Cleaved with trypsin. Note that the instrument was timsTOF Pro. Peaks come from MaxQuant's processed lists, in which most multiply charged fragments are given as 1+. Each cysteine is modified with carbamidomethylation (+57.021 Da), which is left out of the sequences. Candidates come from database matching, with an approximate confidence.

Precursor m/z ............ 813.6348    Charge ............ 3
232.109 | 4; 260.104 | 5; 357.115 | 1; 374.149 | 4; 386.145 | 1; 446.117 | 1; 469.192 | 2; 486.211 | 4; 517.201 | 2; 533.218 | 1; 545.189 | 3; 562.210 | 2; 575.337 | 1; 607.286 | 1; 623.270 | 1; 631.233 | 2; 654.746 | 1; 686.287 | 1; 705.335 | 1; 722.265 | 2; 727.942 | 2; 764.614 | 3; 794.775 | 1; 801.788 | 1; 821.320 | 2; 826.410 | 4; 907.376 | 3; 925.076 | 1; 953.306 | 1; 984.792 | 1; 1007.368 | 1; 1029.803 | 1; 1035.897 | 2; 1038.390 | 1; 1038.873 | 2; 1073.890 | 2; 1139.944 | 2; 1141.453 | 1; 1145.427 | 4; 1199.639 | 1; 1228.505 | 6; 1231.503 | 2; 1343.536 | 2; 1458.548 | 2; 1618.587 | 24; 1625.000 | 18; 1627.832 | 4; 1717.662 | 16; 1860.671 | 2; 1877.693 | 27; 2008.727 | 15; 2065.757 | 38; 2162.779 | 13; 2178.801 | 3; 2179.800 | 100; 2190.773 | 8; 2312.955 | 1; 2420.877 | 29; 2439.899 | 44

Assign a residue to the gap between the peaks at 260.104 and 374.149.
Subtraction gives 114.045, which matches the residue mass of asparagine (N) (114.043).

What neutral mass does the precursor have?
2437.883 Da, found by subtracting 1.00728 from the m/z and multiplying the difference by 3.

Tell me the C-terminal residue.
Arginine [R].

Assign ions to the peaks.
y7 (907.38) | y10 (1228.51) | y11 (1343.54) | y12 (1458.55) | y13 (1618.59) | y14 (1717.66) | y15 (1877.69) | y16 (2008.73) | y17 (2065.76) | y18 (2179.80) | y19 2+ (1139.94) | b2 (260.10) | b3 (374.15) | b5 (562.21) | b7 (821.32) | y15-NH3 (1860.67) | y18-NH3 (2162.78) | b5-NH3 (545.19) | a2 (232.11)

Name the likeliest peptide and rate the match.
CVNGMCVCDDGYTGEDCRDR
ID confidence: confident

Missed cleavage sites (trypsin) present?
The enzyme failed to cut after R18, giving a count of 1.

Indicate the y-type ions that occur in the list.
y7, y10, y11, y12, y13, y14, y15, y16, y17, y18 and y19.

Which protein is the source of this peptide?
Tenascin (TNC, P24821), residues 480 to 499.